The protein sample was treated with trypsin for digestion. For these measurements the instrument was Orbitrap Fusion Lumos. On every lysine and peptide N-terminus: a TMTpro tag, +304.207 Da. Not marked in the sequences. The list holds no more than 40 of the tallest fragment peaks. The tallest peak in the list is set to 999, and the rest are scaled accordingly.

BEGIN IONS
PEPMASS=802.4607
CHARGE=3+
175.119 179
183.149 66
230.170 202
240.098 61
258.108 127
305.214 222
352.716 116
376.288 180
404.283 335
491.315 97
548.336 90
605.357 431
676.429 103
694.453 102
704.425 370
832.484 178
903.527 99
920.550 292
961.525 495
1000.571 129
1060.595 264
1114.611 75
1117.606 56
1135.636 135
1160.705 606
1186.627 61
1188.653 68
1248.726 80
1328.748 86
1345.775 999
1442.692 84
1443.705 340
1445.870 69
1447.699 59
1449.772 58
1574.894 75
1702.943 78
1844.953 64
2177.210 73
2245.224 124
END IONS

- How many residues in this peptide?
  17 residues long.

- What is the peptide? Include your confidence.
  VSGGVQEVPLSQPESKR
Probability: 0.99

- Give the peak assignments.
  175.119,y1 +R
694.453,y3 +SK
920.550,y5 +PE
1135.636,y7 +SQ
1248.726,y8 +L
1345.775,y9 +P
404.283,b1 +V
491.315,b2 +S
548.336,b3 +G
605.357,b4 +G
704.425,b5 +V
832.484,b6 +Q
961.525,b7 +E
1060.595,b8 +V
903.527,y5-NH3
1328.748,y9-NH3
376.288,a1
676.429,a5
240.098,int QE-H2O
258.108,int QE
305.214,cleaved tag

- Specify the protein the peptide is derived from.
  Collagen alpha-3(VI) chain (Col6a3, E9PWQ3), residues 819 to 835.

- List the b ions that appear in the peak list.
  b1, b2, b3, b4, b5, b6, b7 and b8.

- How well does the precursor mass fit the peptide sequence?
  The calculated m/z comes out at 802.4596, for an error of +1.3 ppm.

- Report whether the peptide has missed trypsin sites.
  1 found, after K16.